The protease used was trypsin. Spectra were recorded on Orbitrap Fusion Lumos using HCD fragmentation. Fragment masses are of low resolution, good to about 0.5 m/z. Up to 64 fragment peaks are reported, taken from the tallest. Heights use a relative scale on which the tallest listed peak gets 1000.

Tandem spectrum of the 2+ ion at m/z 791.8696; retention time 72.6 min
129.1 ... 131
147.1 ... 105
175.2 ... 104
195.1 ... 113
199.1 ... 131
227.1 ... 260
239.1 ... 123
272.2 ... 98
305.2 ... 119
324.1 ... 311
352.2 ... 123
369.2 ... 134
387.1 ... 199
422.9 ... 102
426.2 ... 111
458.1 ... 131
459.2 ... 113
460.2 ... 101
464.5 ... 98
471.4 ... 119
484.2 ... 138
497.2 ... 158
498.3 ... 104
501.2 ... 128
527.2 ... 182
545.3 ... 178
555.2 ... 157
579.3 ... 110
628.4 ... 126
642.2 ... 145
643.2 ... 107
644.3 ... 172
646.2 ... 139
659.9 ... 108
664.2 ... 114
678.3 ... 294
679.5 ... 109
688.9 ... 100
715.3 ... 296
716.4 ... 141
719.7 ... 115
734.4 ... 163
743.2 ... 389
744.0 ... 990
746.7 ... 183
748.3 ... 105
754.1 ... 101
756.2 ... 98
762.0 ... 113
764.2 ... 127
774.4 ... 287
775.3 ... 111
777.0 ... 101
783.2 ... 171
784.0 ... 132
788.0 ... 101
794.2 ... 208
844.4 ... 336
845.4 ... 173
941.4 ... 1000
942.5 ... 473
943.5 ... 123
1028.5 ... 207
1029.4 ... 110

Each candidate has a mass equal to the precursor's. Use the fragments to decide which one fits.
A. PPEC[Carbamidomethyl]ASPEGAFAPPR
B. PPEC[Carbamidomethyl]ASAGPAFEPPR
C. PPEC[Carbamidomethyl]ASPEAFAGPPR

The answer is C, PPEC[Carbamidomethyl]ASPEAFAGPPR. Matched b and y fragment ions: 15 for A, 14 for B and 18 for C.

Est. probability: 99%
Assignments: y1 = 175.2, b2 = 195.1, y2 = 272.2, b3 = 324.1, y3 = 369.2, y8++ = 422.9, y4 = 426.2, y9++ = 471.4, b4 = 484.2, y5 = 497.2, a5 = 527.2, b5 = 555.2, b6 = 642.2, y6 = 644.3, y7 = 715.3, y7 isotope = 716.4, y14++ = 743.2, y8 = 844.4, y8 isotope = 845.4, y9 = 941.4, y9 isotope = 942.5, y10 = 1028.5, y10 isotope = 1029.4